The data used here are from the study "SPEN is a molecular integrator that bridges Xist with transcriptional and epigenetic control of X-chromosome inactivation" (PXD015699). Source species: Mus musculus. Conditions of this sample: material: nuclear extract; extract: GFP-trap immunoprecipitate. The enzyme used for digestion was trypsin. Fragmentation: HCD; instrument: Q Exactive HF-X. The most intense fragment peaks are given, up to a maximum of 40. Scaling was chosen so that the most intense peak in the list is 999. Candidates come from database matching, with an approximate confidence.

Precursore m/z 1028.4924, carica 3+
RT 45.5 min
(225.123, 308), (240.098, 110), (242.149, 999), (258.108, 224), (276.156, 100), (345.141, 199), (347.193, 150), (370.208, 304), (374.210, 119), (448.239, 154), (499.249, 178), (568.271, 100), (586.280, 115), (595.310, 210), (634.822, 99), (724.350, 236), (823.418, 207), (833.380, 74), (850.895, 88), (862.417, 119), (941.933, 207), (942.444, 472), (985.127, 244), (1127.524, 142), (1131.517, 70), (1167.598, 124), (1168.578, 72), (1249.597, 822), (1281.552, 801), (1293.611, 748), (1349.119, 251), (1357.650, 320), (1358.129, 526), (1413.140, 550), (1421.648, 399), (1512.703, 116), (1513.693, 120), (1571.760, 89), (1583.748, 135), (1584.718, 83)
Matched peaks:
b2: 242.149
y22++: 1249.597
y25-NH3++: 1413.140
y25++: 1421.648
y24++: 1357.650
b2-NH3: 225.123
b3: 370.208
y24-NH3++: 1349.119
y6: 724.350
internal-QE: 258.108
y5: 595.310
y7: 823.418
internal-QES: 345.141
b4: 499.249
y4: 448.239
y3: 347.193
y20++: 1127.524
y14: 1583.748
y10: 1167.598
y13: 1512.703
b5: 586.280
internal-QE-H2O: 240.098
y2: 276.156
b5-H2O: 568.271
y11++: 634.822
b14: 1571.760
b15++: 850.895
Rank 1: LQQESPFSFHGNKAEDTSEKVEFTAEK (confidence 0.99)
Elemental formula: C135H203N35O48
Calculated monoisotopic mass: 3082.4520 Da
Precursor mass error: +1.1 ppm
Intensity explained: 65%
Cleavages seen: 16 of 26
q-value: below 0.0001
Protein match: Nuclear pore complex protein Nup50 (Nup50, Q9JIH2)
Location: 230-256
Observed mass: 3082.455 Da